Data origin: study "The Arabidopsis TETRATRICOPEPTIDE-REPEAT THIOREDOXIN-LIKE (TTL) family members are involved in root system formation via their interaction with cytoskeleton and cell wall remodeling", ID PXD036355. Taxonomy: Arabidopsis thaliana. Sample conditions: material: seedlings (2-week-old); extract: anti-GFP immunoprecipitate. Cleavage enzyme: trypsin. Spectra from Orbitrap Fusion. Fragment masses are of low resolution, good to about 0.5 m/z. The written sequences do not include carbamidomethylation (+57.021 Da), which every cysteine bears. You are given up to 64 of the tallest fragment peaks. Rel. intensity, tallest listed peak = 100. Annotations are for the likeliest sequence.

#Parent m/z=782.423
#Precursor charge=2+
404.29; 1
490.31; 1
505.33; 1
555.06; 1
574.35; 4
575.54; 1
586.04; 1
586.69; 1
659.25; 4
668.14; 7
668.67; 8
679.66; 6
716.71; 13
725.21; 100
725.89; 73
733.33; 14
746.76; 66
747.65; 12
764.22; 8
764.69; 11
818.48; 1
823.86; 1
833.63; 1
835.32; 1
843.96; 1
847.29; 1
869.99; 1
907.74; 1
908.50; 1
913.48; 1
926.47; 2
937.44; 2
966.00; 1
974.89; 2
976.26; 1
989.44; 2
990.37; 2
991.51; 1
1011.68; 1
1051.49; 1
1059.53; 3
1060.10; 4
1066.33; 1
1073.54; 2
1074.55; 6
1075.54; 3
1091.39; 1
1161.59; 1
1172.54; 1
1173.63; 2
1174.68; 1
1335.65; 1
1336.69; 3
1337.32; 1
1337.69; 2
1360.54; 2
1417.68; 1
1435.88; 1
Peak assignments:
574.35	y6
575.54	y6 iso1
659.25	b6-NH3
990.37	b9
991.51	b9 iso1
1074.55	y11
1075.54	y11 iso1
1336.69	y13
Proposed peptides:
1) KVYVGQ(deam)AQDGISAVK, probability 50%
2) KVYVGQAQ(deam)DGISAVK, probability 35%
3) none of these, probability 15%
Localization is not certain.